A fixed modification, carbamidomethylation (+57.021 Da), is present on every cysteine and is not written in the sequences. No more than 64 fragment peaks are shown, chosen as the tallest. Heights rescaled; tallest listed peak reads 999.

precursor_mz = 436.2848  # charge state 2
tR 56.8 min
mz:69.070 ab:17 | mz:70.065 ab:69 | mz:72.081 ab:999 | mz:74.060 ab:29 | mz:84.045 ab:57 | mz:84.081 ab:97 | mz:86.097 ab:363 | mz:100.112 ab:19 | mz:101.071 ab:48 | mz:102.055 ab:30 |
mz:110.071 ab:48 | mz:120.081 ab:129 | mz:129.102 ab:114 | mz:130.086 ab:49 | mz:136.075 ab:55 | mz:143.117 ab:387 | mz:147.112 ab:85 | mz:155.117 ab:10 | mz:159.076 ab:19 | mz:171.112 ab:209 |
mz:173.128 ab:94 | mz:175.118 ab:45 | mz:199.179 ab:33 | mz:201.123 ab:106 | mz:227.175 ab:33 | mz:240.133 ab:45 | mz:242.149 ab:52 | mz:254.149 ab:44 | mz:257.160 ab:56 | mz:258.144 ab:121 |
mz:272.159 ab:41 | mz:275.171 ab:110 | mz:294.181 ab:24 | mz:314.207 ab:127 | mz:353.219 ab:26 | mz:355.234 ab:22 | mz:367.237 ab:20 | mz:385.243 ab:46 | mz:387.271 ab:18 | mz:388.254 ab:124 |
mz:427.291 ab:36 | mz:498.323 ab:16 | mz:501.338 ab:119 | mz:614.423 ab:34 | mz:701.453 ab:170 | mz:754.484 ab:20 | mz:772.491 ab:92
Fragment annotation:
147.112 → y1+
275.171 → y2+
388.254 → y3+
501.338 → y4+
614.423 → y5+
701.453 → y6+
772.491 → y7+
171.112 → b2+
258.144 → b3+
129.102 → y1-H2O+
130.086 → y1-NH3+
257.160 → y2-H2O+
754.484 → y7-H2O+
240.133 → b3-H2O+
353.219 → b4-H2O+
143.117 → a2+
159.076 → int(AS)
173.128 → int(SL-CO)
199.179 → int(LL-CO)
201.123 → int(SL)
227.175 → int(LL)
242.149 → int(LQ)
254.149 → int(ASL-H2O)
272.159 → int(ASL)
314.207 → int(SLL)
355.234 → int(LLQ)
385.243 → int(ASLL)
427.291 → int(SLLL)
72.081 → immonium V
84.045 → immonium Q-NH3
84.081 → immonium K-NH3
86.097 → immonium L/I
101.071 → immonium Q
Putative IDs:
1. VASLLLQK | 0.99
Elemental formula: C40H74N10O11
Calculated monoisotopic mass: 870.5539 Da
Precursor error: +1.4 ppm
Share of listed intensity explained: 88%
Bonds covered: 7 of 7
Residues whose order the peaks leave open: none

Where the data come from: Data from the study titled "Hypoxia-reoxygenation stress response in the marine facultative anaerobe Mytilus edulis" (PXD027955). Sample source (organism): Mytilus edulis. The sample: material: digestive gland mitochondria; extract: phosphoprotein enrichment; treatment: normoxic control. Enzyme: trypsin. Measured on Q Exactive.